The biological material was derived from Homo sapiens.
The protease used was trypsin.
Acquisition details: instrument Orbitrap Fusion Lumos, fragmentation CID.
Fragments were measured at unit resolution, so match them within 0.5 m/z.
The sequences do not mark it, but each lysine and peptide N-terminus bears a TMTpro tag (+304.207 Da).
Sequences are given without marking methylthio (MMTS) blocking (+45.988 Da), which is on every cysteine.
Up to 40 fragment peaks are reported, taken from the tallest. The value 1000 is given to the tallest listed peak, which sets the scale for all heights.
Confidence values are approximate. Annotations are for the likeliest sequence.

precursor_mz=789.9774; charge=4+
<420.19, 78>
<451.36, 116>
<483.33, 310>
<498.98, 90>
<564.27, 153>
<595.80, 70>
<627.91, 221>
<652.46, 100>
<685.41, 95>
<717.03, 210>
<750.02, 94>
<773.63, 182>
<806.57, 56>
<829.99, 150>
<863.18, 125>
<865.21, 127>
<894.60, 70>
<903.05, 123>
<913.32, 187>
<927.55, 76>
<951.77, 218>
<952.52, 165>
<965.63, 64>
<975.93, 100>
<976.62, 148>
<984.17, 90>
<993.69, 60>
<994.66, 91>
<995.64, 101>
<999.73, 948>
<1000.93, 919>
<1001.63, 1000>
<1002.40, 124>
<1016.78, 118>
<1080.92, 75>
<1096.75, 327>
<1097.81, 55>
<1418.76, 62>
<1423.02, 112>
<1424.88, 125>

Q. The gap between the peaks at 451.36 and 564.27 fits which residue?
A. The step is 112.91; leucine or isoleucine (L/I) has residue mass 113.08 and matches it.

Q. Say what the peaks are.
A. 420.19 [b(1)], 451.36 [y(1)], 483.33 [b(3)²⁺], 498.98 [y(3)²⁺], 564.27 [y(2)], 595.80 [b(5)²⁺], 627.91 [y(5)²⁺], 652.46 [b(6)²⁺], 685.41 [y(6)²⁺], 717.03 [b(7)²⁺], 750.02 [y(7)²⁺], 773.63 [b(8)²⁺], 806.57 [y(8)²⁺], 829.99 [b(9)²⁺], 863.18 [y(9)²⁺], 865.21 [b(14)³⁺], 894.60 [b(10)²⁺], 903.05 [b(15)³⁺], 913.32 [y(15)³⁺], 927.55 [y(10)²⁺], 952.52 [b(11)²⁺], 965.63 [b(3)], 984.17 [y(11)²⁺], 1016.78 [b(12)²⁺], 1080.92 [b(13)²⁺], 1096.75 [y(13)²⁺]

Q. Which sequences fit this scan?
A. DIKPQLELIEDEEKLK
Probability correct: 99%